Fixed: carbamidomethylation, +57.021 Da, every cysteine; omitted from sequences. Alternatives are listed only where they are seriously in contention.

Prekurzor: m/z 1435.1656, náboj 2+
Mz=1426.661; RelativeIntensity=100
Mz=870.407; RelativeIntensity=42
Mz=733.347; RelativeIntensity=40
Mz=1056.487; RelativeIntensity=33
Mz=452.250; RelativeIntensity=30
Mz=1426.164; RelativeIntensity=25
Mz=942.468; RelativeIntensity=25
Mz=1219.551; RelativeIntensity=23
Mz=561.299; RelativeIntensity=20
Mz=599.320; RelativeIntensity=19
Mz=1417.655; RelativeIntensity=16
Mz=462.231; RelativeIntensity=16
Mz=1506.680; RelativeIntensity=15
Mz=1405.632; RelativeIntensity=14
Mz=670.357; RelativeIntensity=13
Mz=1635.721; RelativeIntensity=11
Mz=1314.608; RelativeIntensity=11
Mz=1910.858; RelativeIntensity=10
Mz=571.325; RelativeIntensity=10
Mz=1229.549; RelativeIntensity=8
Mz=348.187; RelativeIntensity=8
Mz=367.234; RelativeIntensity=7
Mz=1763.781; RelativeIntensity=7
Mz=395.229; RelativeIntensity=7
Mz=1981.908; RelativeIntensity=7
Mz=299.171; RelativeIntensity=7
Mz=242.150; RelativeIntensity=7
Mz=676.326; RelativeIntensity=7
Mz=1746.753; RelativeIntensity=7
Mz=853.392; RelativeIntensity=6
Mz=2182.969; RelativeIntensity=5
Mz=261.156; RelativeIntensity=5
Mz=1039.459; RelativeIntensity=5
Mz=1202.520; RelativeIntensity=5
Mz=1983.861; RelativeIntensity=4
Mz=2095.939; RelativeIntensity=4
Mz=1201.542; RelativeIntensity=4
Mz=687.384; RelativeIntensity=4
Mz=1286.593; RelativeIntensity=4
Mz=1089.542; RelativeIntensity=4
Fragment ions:
ion	m/z
y2 +NK	261.16
y3 +S	348.19
y4 +N	462.23
y5 +V	561.30
y6 +D	676.33
y7 +G	733.35
y8 +H	870.41
y9 +W	1056.49
y10 +Y	1219.55
y11 +W	1405.63
y12 +T	1506.68
y13 +E	1635.72
y14 +Q	1763.78
y15 +F	1910.86
y17 +NA	2095.94
y18 +S	2182.97
y21++ +GFA	1229.55
y23++ +GL	1314.61
b2 +QL	242.15
b3 +G	299.17
b7	687.38
y9-NH3	1039.46
y10-H2O	1201.54
y10-NH3	1202.52
y14-NH3	1746.75
b4-NH3	395.23
b5-NH3	452.25
b6-NH3	599.32
b7-NH3	670.36
b10-NH3	942.47
b11-NH3	1089.54
precursor-H2O++	1426.16
precursor-NH3++	1426.66
Leading candidate: QLGLGFASNAFQETWYWHGDVNSNK (confidence 99%)
Calculated monoisotopic mass: 2868.3256 Da | Precursor mass error: -3.1 ppm

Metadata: This one is from Homo sapiens. The peptides come from proteins digested with trypsin. The fragments were produced by HCD.